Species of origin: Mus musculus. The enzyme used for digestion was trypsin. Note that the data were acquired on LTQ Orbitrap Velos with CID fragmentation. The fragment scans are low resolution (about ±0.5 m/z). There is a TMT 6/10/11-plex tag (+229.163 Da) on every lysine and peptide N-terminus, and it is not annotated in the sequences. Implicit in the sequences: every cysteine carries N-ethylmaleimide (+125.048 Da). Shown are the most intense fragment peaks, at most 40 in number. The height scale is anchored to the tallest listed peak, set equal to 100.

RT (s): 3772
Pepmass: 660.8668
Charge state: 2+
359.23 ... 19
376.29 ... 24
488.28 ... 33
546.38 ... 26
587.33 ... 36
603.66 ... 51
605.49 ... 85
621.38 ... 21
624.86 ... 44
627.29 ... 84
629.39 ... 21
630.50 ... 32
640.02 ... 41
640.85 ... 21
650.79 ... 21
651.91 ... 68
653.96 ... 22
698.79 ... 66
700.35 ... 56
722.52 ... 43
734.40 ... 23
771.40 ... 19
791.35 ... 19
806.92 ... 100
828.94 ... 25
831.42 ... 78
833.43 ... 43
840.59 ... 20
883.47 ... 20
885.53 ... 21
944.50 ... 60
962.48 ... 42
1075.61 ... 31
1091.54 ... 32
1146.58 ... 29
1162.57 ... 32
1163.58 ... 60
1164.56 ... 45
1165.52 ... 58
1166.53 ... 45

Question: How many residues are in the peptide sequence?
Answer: Residue count: 9.

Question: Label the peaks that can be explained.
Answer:
m/z 359.23: b1
m/z 488.28: b2
m/z 587.33: b3
m/z 621.38: y5
m/z 651.91: parent-H2O 2+
m/z 700.35: b4
m/z 734.40: y6
m/z 831.42: b5
m/z 833.43: y7
m/z 944.50: b6
m/z 962.48: y8
m/z 1075.61: b7
m/z 1146.58: b8

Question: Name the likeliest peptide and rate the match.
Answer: EEVLMLMAR, probability 0.99

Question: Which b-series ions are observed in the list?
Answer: b1, b2, b3, b4, b5, b6, b7 and b8.

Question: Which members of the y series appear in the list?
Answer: y5, y6, y7 and y8.

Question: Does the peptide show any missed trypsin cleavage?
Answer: It has none.